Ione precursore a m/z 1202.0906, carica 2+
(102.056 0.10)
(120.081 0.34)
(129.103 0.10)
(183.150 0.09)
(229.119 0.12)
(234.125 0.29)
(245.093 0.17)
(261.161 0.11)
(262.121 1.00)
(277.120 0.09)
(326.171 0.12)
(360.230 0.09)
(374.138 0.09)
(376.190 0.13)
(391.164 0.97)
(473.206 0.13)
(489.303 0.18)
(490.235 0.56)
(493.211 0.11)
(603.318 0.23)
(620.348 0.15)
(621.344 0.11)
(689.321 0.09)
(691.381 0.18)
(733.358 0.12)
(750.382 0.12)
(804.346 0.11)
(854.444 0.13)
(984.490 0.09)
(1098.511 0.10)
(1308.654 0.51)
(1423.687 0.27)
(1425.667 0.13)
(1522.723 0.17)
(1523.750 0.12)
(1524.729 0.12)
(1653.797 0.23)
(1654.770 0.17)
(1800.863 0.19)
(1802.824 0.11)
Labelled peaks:
mz,ion
489.303,y4
620.348,y5 +M
691.381,y6 +A
854.444,y7 +Y
1098.511,y9 +DE
1308.654,y11 +PI
1423.687,y12 +D
1653.797,y14 +MV
1800.863,y15 +F
262.121,b2 +NF
391.164,b3 +E
490.235,b4 +V
603.318,b5 +L
750.382,b6 +F
129.103,y1-H2O
245.093,b2-NH3
374.138,b3-NH3
473.206,b4-NH3
733.358,b6-NH3
234.125,a2
229.119,int EV
261.161,int LF
277.120,int FE
326.171,int DPI
360.230,int VLF
376.190,int FEV
493.211,int FMVD
689.321,int PIDEYA
102.056,imm E
120.081,imm F
Putative peptide: NFEVLFMVDPIDEYAMTQLK
Certainty: 0.99
Modifications: none
Calculated monoisotopic mass: 2402.1538 Da
Share of listed intensity explained: 85%
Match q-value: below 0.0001
Protein: Heat shock protein 90 homolog (HSP90, P46598)
Residues: 492-511

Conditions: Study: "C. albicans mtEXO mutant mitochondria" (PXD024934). This one is from Candida albicans. Conditions of this sample: material: isolated mitochondria; extract: FASP trypsin digest. The proteins underwent trypsin digestion. The fragmentation method was HCD, and the measurements were made on LTQ Orbitrap Elite.